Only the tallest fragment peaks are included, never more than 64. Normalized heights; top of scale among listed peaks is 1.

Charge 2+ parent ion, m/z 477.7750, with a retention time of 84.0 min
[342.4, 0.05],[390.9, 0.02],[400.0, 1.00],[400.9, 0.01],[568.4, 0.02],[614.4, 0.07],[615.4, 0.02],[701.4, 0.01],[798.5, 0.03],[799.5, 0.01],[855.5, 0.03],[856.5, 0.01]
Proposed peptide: VGPSPAWLK (99%)
Modified residues: none
Formula: C46H71N11O11
Precursor error: +2.1 ppm
Bond coverage: 3 of 8
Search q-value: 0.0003
From protein: Phenylalanine--tRNA ligase beta subunit (pheT, Q6MMJ1)
Organism: Bdellovibrio bacteriovorus
Peak identities:
[342.4, 0.05] = y6-H2O 2+,[390.9, 0.02] = y7-H2O 2+,[400.0, 1.00] = y7 2+,[400.9, 0.01] = ?,[568.4, 0.02] = ?,[614.4, 0.07] = y5,[615.4, 0.02] = y5 iso1,[701.4, 0.01] = ?,[798.5, 0.03] = y7,[799.5, 0.01] = y7 iso1,[855.5, 0.03] = y8,[856.5, 0.01] = y8 iso1

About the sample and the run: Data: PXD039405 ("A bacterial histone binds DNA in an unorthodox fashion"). Experimental condition: organism: Bdellovibrio bacteriovorus; material: cells; extract: sucrose gradient top fraction (soluble cytosolic proteins); method: LTQ Orbitrap Velos, CID, 120 min stepped gradient. Protein cleavage by trypsin. The experiment used CID for fragmentation. Fragments were measured at unit resolution, so match them within 0.5 m/z.